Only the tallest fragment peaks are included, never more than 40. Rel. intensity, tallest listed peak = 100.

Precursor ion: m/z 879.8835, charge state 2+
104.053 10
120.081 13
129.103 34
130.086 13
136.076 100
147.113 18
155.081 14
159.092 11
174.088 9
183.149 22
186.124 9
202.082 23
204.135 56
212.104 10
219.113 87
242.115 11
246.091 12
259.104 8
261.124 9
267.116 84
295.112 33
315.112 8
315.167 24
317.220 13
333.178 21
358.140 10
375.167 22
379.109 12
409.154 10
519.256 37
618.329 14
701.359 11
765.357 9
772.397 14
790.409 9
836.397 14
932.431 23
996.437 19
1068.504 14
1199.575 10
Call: YMNSGPIC[Carbamidomethyl]AM[Oxidation]VWEGK [0.99]
Formula: C76H115N19O23S3
Monoisotopic mass: 1757.7575 Da
Mass error: -2.9 ppm
Intensity explained: 74%
Backbone bonds with an ion: 10 of 14
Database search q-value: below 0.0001
Protein's organism: Neurospora crassa
Precursor neutral mass: 1757.752 Da
Residues whose order the peaks leave open: Y1-M2, S4-I7
Peak annotations:
104.053 10 Imm-M
120.081 13 ?
129.103 34 y1-H2O
130.086 13 y1-NH3
136.076 100 Imm-Y
147.113 18 y1
155.081 14 GP internal
159.092 11 Imm-W
174.088 9 NS-CO internal
183.149 22 ?
186.124 9 y2-H2O
202.082 23 NS internal
204.135 56 y2
212.104 10 ?
219.113 87 ?
242.115 11 SGP internal
246.091 12 MN internal
259.104 8 NSG internal
261.124 9 ?
267.116 84 a2
295.112 33 b2
315.112 8 ?
315.167 24 y3-H2O
317.220 13 ?
333.178 21 y3
358.140 10 ?
375.167 22 ?
379.109 12 C[Carbamidomethyl]AM[Oxidation] internal
409.154 10 b3
519.256 37 y4
618.329 14 y5
701.359 11 y6-CH4SO
765.357 9 y6
772.397 14 y7-CH4SO
790.409 9 ?
836.397 14 y7
932.431 23 y8-CH4SO
996.437 19 y8
1068.504 14 ?
1199.575 10 ?

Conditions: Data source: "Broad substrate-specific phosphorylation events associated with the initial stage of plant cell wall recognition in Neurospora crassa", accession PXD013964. The sample was taken from Neurospora crassa. The sample: strain: FGSC 2489; genotype: wild type; medium: Vogel's salts, pre-grown on 2% sucrose; treatment: D-galacturonic acid + L-rhamnose; dose: 1 mM each; time: 2 minute. The proteins underwent trypsin digestion. Data were collected on Q Exactive.